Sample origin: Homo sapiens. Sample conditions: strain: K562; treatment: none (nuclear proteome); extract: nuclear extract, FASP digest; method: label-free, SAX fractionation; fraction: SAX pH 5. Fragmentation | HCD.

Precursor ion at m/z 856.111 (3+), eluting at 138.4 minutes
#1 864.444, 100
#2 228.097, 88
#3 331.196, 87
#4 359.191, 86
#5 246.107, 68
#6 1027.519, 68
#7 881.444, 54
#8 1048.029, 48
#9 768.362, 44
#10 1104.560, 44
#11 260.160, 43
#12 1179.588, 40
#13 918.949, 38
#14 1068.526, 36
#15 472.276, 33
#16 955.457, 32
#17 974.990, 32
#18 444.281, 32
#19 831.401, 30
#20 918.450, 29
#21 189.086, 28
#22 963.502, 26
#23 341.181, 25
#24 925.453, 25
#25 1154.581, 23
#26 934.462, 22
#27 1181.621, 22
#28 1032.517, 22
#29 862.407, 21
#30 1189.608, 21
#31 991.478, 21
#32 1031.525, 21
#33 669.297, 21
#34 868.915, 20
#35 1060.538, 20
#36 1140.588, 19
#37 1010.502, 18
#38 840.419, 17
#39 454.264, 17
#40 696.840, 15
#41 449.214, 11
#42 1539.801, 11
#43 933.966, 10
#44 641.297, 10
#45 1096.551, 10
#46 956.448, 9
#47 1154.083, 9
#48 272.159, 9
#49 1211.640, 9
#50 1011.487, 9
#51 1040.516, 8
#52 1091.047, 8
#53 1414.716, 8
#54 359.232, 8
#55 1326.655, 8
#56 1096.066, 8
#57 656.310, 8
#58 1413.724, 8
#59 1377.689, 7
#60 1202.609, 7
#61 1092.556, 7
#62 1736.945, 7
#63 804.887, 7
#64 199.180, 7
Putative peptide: STGLILDSGATHTTAIPVHDGYVLQ
Estimated confidence: firm, 99%
PTMs: none | Chemical formula: C113H180N30O38 | Theoretical neutral mass: 2565.3075 Da | Explained intensity: 61% | Species: Homo sapiens
Marked peaks:
b2: 189.09
b3-H2O: 228.10
b3: 246.11
y2: 260.16
internal-TGL: 272.16
a4: 331.20
b4-H2O: 341.18
b4: 359.19
y3: 359.23
a5: 444.28
internal-PVHD: 449.21
b5-H2O: 454.26
b5: 472.28
internal-PVHDGY: 669.30
y7: 831.40
y17-H2O²⁺: 881.44
y18-NH3²⁺: 925.45
y18²⁺: 933.97
y18²⁺ iso1: 934.46
y19²⁺: 991.48
y9-NH3: 1010.50
y9: 1027.52
y20²⁺: 1048.03
y21-NH3²⁺: 1096.07
b22²⁺: 1104.56
y10: 1140.59
b23²⁺: 1154.08
b23²⁺ iso1: 1154.58
y23²⁺: 1189.61
y11: 1211.64
y13: 1413.72
y13 iso1: 1414.72
b16: 1539.80